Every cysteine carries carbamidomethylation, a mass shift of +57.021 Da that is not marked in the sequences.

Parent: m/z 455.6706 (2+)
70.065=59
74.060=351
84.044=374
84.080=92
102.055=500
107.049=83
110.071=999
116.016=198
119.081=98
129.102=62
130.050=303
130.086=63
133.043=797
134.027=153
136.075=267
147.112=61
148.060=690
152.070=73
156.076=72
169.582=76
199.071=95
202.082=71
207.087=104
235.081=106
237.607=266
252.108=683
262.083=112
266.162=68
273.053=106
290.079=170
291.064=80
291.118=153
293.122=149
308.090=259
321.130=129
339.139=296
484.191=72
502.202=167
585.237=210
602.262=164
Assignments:
ion	m/z
y1	148.060
y2	308.090
b2	252.108
b3	339.139
b4	502.202
y1-H2O	130.050
y2-H2O	290.079
b2-NH3	235.081
b3-H2O	321.130
b4-H2O	484.191
b5-H2O	585.237
b5-H2O^2+	293.122
int NS	202.082
int TC	262.083
imm T	74.060
imm E-H2O	84.044
imm E	102.055
imm H	110.071
imm C(cam)	133.043
imm Y	136.075
Candidate: HNSYTCE (99%)
Molecular formula: C36H51N11O15S | Calculated mass: 909.3287 Da | Precursor mass error: -2.2 ppm | Matched intensity: 76% | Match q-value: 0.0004 | Specificity: one end was not made by the enzyme

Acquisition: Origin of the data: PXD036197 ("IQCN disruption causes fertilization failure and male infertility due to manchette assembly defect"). Taxon: Mus musculus. Cleavage enzyme: trypsin. The instrument was Q Exactive HF. Charge deconvolution was applied to those fragments whose charge was readable.